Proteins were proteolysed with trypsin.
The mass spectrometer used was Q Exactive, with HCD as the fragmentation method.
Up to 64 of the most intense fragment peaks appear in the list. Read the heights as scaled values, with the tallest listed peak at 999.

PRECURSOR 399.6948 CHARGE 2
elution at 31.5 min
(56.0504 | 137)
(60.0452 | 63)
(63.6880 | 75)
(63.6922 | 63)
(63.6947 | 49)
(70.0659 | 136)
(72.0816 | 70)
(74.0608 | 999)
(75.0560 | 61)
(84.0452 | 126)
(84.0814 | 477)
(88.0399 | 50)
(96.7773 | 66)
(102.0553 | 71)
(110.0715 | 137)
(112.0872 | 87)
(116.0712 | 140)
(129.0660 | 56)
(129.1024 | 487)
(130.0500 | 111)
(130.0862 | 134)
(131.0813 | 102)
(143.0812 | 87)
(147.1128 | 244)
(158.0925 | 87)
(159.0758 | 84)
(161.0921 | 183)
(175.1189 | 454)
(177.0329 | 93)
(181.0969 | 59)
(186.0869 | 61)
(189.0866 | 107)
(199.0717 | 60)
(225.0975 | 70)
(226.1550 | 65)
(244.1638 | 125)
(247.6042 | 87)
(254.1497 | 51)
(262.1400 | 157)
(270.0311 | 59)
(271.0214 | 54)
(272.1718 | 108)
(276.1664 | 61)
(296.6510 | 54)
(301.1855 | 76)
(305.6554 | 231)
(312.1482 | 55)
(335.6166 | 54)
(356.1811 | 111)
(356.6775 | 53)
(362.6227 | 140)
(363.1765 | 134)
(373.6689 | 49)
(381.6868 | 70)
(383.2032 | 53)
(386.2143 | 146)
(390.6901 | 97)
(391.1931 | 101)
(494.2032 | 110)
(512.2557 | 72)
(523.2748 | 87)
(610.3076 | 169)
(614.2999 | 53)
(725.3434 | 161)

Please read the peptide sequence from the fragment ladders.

At charge 2+, a precursor m/z of 399.6948 gives a neutral mass of 797.375 Da.

We read the y series from the C-terminus, starting from water plus a proton (19.018):
y1 175.1189: +156.1011 = R
y2 272.1718: +97.0529 = P
y3 386.2143: +114.0425 = N
y4 523.2748: +137.0605 = H
y5 610.3076: +87.0328 = S
Mass difference, last y ion to MH+: 188.07 = a gap consistent with G + M, or S + T

Result: <gap 188.07>SHNPR, incomplete where a mass is shown.

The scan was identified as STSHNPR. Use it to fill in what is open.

ST accounts for the 188.07 gap (calc. 188.080).
Peptide mass: 797.378 Da (calculated).

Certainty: confident
Ion assignments:
a1 60.0452
P immonium 70.0659
T immonium 74.0608
H immonium 110.0715
R-NH3 immonium 112.0872
y1-NH3 158.0925
a2 161.0921
y1 175.1189
b2 189.0866
y4(2+) 262.1400
y2 272.1718
y5-H2O(2+) 296.6510
y5(2+) 305.6554
y6(2+) 356.1811
y6(2+) 13C 356.6775
y3 386.2143
precursor-H2O(2+) 390.6901
y4 523.2748
y5 610.3076